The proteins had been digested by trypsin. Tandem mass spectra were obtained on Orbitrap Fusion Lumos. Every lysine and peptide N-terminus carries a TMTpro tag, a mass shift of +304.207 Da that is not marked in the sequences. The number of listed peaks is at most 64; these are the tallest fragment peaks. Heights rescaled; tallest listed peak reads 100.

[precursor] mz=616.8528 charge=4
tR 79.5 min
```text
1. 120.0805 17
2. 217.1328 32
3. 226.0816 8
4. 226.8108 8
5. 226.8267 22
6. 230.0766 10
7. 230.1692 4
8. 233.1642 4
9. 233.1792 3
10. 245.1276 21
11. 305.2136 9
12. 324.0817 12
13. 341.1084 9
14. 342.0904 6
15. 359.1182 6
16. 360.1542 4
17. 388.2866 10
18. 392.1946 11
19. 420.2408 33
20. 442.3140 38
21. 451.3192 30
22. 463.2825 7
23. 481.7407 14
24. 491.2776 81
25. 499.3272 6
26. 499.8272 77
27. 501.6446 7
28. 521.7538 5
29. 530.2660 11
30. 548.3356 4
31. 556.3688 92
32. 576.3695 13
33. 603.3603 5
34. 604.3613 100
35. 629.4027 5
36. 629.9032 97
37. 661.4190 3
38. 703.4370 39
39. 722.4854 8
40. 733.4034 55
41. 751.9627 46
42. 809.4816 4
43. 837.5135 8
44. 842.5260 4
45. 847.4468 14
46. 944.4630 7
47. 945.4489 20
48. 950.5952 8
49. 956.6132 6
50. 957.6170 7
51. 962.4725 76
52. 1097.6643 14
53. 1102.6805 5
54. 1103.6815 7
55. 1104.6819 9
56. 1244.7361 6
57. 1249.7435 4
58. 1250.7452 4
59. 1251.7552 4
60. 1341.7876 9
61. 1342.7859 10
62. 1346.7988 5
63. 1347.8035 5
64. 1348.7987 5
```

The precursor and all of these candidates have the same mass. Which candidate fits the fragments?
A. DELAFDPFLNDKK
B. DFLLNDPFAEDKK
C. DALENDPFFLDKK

Choose C, DALENDPFFLDKK. Ion types: b and y; matched: 5 for A, 4 for B and 15 for C.

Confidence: 0.99
Explained peaks: b_3 604.3613, y_5^2 629.9032, y_4^2 556.3688, b_2 491.2776, y_3^2 499.8272, b_6 962.4725, b_4 733.4034, y_7^2 751.9627, y_6^2 703.4370, y_2^2 442.3140, b_1 420.2408, PF-CO internal 217.1328, y_1 451.3192, PF internal 245.1276, b_6-NH3 945.4489, Imm-F 120.0805, b_5 847.4468, a_3 576.3695, PFF internal 392.1946, ND internal 230.0766, whole tag 305.2136, END-H2O internal 341.1084, y_7^3 501.6446, b_6-H2O 944.4630, a_2 463.2825, END internal 359.1182, y_8^2 809.4816, DK internal 548.3356, DPF internal 360.1542, LDK internal 661.4190